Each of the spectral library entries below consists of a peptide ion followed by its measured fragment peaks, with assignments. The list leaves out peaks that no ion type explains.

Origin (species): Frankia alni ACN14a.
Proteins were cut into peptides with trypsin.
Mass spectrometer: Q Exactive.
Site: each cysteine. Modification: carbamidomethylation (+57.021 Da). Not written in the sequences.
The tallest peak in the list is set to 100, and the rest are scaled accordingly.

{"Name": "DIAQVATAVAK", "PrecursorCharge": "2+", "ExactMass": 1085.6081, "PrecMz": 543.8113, "mz_array": [84.045,84.081,86.097,88.040,101.072,129.103,130.087,143.117,147.113,171.113,173.092,185.129,200.103,201.124,218.150,228.134,229.118,272.162,282.145,299.172,300.155,317.219,343.197,385.231,388.256,428.211,489.306,527.282,560.340,659.409,769.455,770.443,787.468,841.486,858.505], "intensity_array": [2,2,15,2,5,3,1,1,5,2,2,2,19,100,9,1,39,2,2,5,8,5,6,6,4,3,6,2,24,28,2,7,10,2,19], "label": ["Imm-Q-NH3","Imm-K-NH3","Imm-L/I","a1","Imm-Q","y1-H2O","y1-NH3","internal-VA-CO","y1","internal-VA","internal-AT","internal-IA","internal-AQ","a2","y2","internal-QV","b2","a3","b3-H2O","internal-AQV","b3","y3","internal-VATA","y8-H2O++","y4","b4","y5","b5","y6","y7","y8-H2O","y8-NH3","y8","y9-NH3","y9"]}
P(correct): 0.99

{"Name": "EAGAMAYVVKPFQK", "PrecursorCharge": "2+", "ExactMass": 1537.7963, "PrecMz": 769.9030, "mz_array": [120.081,129.102,130.086,136.076,147.113,173.092,183.076,200.103,201.087,203.085,228.171,240.097,245.128,257.161,258.108,258.144,260.107,275.171,301.151,311.135,329.146,331.144,334.176,362.207,373.185,422.239,433.245,442.175,460.186,465.216,501.282,502.267,513.213,519.293,531.219,605.834,630.368,647.388,676.272,694.288,746.457,760.898,761.401,845.524,1008.589,1079.625,1210.660,1338.727], "intensity_array": [14,21,6,8,10,13,17,6,9,6,9,6,5,7,21,9,8,11,9,45,25,9,12,9,12,5,9,25,8,8,9,5,17,100,7,6,5,32,7,5,31,4,8,33,47,45,19,6], "label": ["Imm-F","y1-H2O","y1-NH3","Imm-Y","y1","a2","b2-H2O","internal-AGA","b2","internal-AM","internal-VK","b3-H2O","internal-PF","y2-H2O","b3","y2-NH3","internal-GAM","y2","a4","b4-H2O","b4","internal-AGAM","internal-AYV","internal-YVV","internal-PFQ","y3","internal-AYVV","b5-H2O","b5","internal-MAYV","y4-H2O","y4-NH3","b6-H2O","y4","b6","y10++","y5-NH3","y5","b7-H2O","b7","y6","precursor-H2O++","precursor-H2O++ iso1","y7","y8","y9","y10","y12"]}
P(correct): 0.99

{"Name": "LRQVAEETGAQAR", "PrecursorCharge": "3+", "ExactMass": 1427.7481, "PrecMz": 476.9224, "mz_array": [101.072,102.055,112.087,158.093,175.119,246.156,253.166,270.192,357.187,374.214,398.252,445.253,469.326,497.319,502.273,540.364,568.357,603.321,669.408,697.400,714.356,732.365,798.450,826.443,843.398,861.411], "intensity_array": [16,41,4,8,68,16,4,8,8,28,13,27,11,39,100,14,44,50,12,48,15,16,13,25,10,13], "label": ["Imm-Q","Imm-E","Imm-R-NH3","y1-NH3","y1","y2","b2-NH3","b2","y3-NH3","y3","b3","y4","a4","b4","y5","a5","b5","y6","a6","b6","y7-H2O","y7","a7","b7","y8-H2O","y8"]}
P(correct): 0.99

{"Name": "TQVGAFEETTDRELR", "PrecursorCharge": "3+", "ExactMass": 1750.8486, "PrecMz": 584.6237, "mz_array": [129.066,129.102,157.097,158.092,175.119,200.139,202.119,212.103,213.086,228.135,230.114,249.123,276.134,277.119,287.178,288.203,311.170,329.182,386.699,405.177,406.161,417.243,445.739,510.260,556.317,566.268,573.349,574.779,578.951,648.315,671.351,683.831,703.834,712.344,752.869,753.376,761.878,772.396,817.398,825.908,873.441,1002.492,1131.532,1349.645], "intensity_array": [3,2,3,1,16,1,4,6,2,4,61,1,1,3,8,23,1,4,2,1,1,3,6,9,1,1,9,6,1,16,2,10,1,78,3,4,100,6,12,1,5,4,4,1], "label": ["internal-GA","internal-VG-CO","internal-VG","y1-NH3","y1","internal-QV-CO","a2","b2-H2O","b2-NH3","internal-QV","b2","internal-FE-CO","internal-GAF","internal-FE","y4++","y2","b3-H2O","b3","y6-NH3++","internal-GAFE","internal-FEE","y3","y7++","y8++","y4-NH3","y9-NH3++","y4","y9++","precursor-NH3+++","y10++","y5-NH3","y11++","y12-NH3++","y12++","y13-H2O++","y13-H2O++ iso1","y13++","y6-NH3","y14-NH3++","y14++","y7-NH3","y8-NH3","y9-NH3","y11-NH3"]}
P(correct): 0.99

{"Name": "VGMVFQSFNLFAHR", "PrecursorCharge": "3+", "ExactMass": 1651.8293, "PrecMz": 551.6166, "mz_array": [120.081,129.103,157.097,157.110,161.074,175.119,189.069,198.087,200.139,203.121,207.113,209.103,216.098,219.149,228.133,231.117,235.107,247.144,260.141,262.118,276.134,288.138,295.150,312.178,349.150,359.209,363.166,375.205,379.206,383.215,387.205,435.207,462.235,496.259,530.281,560.289,625.308,633.823,643.364,683.358,740.382,757.408,777.390,904.479,973.502,991.511,1101.552,1102.546,1119.570,1249.611,1266.642], "intensity_array": [100,13,23,2,10,49,30,4,4,28,7,4,12,17,3,12,3,7,3,5,30,55,4,19,4,8,9,7,3,39,5,6,4,6,54,7,5,18,23,6,6,41,4,35,4,90,5,11,30,3,17], "label": ["Imm-F","a2","b2","y1-H2O","internal-GM-CO","y1","internal-GM","internal-QS-H2O","internal-NL-CO","internal-MV-CO","internal-SF-CO","internal-AH","internal-QS","internal-VF-CO","internal-NL","internal-MV","internal-SF","internal-VF","a3","internal-FN","internal-FQ","b3","y2-NH3","y2","internal-SFN","a4","internal-FQS","internal-VFQ","y6++","y3","b4","internal-GMVF","internal-VFQS","y8++","y4","y9++","y10-NH3++","y10++","y5","y11++","y6-NH3","y6","y13++","y7","y8-H2O","y8","y9-H2O","y9-NH3","y9","y10-NH3","y10"]}
P(correct): 0.99